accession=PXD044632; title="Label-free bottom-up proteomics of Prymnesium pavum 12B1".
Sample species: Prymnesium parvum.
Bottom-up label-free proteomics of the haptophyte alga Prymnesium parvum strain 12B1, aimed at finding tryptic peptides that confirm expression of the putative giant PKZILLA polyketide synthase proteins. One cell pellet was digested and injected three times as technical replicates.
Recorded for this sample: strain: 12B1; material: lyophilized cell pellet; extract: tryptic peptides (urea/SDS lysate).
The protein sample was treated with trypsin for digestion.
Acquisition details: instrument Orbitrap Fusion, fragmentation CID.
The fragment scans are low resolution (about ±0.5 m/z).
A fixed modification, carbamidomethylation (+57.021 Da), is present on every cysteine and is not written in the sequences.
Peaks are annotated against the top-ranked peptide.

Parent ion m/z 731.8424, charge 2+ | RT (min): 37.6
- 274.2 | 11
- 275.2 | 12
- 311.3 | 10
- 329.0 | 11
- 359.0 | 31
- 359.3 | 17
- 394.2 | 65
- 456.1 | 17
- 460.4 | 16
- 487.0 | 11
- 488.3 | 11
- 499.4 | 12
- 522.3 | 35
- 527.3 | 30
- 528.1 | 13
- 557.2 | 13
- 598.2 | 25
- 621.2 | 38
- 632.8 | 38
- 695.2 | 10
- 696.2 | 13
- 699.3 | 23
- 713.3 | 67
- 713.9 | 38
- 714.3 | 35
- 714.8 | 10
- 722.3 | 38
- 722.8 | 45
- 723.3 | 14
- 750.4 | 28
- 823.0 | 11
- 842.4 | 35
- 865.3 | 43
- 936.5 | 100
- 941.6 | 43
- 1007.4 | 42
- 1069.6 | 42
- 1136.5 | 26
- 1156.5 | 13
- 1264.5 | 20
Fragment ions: 394.2 is y3 | 456.1 is b4 | 499.4 is a5 | 522.3 is y4 | 527.3 is b5 | 528.1 is b5 iso1 | 621.2 is y5 | 632.8 is y11++ | 713.3 is b7 | 722.8 is p-H2O++ | 750.4 is y6 | 842.4 is b8 | 865.3 is y7 | 936.5 is y8 | 941.6 is b9 | 1007.4 is y9 | 1069.6 is b10 | 1136.5 is y10 | 1156.5 is b11 | 1264.5 is y11
Candidate: VVQEAADEVQSCK - 99%
Elemental formula: C59H99N17O24S
Calculated monoisotopic mass: 1461.6770 Da
Bond coverage: 10 of 12
Protein's organism: Prymnesium parvum